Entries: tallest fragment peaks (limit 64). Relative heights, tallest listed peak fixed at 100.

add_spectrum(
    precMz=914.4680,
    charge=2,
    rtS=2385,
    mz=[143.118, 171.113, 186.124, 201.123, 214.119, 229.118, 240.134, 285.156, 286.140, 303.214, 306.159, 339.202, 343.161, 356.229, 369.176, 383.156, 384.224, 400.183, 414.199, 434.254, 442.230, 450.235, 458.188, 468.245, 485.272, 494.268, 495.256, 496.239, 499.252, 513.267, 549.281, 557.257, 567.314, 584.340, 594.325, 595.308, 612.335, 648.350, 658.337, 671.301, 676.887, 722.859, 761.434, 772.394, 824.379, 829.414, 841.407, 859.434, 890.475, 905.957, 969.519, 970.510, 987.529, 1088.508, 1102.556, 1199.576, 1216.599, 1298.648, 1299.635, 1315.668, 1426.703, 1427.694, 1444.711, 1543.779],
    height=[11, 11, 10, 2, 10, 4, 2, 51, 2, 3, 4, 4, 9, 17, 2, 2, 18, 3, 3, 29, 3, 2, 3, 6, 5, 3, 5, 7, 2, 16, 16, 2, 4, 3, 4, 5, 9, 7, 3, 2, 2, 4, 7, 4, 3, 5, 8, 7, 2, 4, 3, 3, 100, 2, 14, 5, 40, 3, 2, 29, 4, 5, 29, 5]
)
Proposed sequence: GLNVEVNDPELVDMRK (99%)
PTMs: none
Formula: C77H130N22O27S
Mass error: +1.0 ppm
Organism: Cupriavidus necator
Assignments: 303.21 (y2), 434.25 (y3), 549.28 (y4), 648.35 (y5), 761.43 (y6), 890.48 (y7), 987.53 (y8), 494.27 (y8²⁺), 1102.56 (y9), 1216.60 (y10), 1315.67 (y11), 658.34 (y11²⁺), 1444.71 (y12), 722.86 (y12²⁺), 1543.78 (y13), 772.39 (y13²⁺), 829.41 (y14²⁺), 171.11 (b2), 285.16 (b3), 384.22 (b4), 513.27 (b5), 612.34 (b6), 841.41 (b8), 969.52 (y8-H2O), 970.51 (y8-NH3), 1199.58 (y10-NH3), 1298.65 (y11-NH3), 1426.70 (y12-H2O), 1427.69 (y12-NH3), 495.26 (b5-H2O), 496.24 (b5-NH3), 594.33 (b6-H2O), 595.31 (b6-NH3), 824.38 (b8-NH3), 143.12 (a2), 356.23 (a4), 485.27 (a5), 584.34 (a6), 905.96 (precursor-NH3²⁺), 186.12 (internal NV-CO), 201.12 (internal VE-CO), 214.12 (internal NV), 229.12 (internal VE), 343.16 (internal NVE), 442.23 (internal NVEV), 458.19 (internal EVND)

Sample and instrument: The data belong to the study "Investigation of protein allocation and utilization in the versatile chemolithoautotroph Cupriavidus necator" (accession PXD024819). The sample analysed here came from Cupriavidus necator H16. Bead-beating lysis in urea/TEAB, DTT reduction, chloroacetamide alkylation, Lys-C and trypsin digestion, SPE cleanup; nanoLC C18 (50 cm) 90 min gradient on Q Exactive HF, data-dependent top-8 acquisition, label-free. Sample conditions: strain: H16 (DSM 428); genome: GCA_000009285.2; material: whole cells; setting: chemostat steady state; medium: minimal medium, ammonium limitation (fructose carbon source); dilution rate: 0.25 per hour. Enzyme: trypsin. Measured on Q Exactive HF (HCD).